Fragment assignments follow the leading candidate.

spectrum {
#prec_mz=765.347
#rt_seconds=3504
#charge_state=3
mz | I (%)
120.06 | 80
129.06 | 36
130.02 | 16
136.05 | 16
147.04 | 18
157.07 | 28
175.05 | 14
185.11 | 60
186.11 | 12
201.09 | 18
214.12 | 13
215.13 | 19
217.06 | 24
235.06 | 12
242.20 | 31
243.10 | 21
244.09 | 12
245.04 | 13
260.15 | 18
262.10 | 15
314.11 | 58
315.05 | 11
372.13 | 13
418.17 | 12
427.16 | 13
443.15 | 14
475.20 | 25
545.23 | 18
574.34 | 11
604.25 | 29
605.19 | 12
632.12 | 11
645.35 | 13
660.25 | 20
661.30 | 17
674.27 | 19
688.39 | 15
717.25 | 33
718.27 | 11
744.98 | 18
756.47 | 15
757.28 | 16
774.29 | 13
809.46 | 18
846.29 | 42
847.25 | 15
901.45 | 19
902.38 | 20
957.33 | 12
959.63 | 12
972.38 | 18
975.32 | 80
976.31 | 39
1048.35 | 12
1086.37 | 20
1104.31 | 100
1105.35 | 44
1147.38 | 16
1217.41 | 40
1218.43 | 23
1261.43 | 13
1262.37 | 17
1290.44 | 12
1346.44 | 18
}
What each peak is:
120.06	imm(F)
129.06	y(1)-18
136.05	imm(Y)
147.04	y(1)
242.20	y(2)-18
245.04	b(2)-17
260.15	y(2)
262.10	b(2)
372.13	y(3)-17
475.20	b(4)-17
574.34	y(10)^2+ or b(10)^2+
632.12	y(11)^2+
660.25	b(6)-17 or b(12)^2+
688.39	y(12)^2+
744.98	y(13)^2+
809.46	y(14)^2+
901.45	b(8)-18
902.38	b(8)-17 or y(16)^2+
959.63	y(17)^2+
1147.38	b(10) or y(10)
1262.37	y(11)
Best match: FNDDGQELIDGNHYASEEIK
Confidence: 0.99
Modifications: none | Chemical formula: C98H144N26O38 | Theoretical neutral mass: 2293.0135 Da | Bonds covered: 8 of 19 | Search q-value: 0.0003 | From protein: Spectrin alpha chain (A0A913XIN2) | Protein's organism: Exaiptasia diaphana | Neutral mass: 2293.019 Da | Stretches of unproven order: F1-N2, D4-Q6, D10-E18

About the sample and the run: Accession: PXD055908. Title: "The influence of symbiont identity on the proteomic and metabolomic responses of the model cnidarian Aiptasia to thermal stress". The sample under study is from Exaiptasia diaphana. Experimental condition: material: host tissue fraction (symbionts removed). Protease: trypsin. Instrument used: Orbitrap Fusion Lumos. Fragmentation used: HCD. Expect fragment mass errors of up to 0.5 m/z.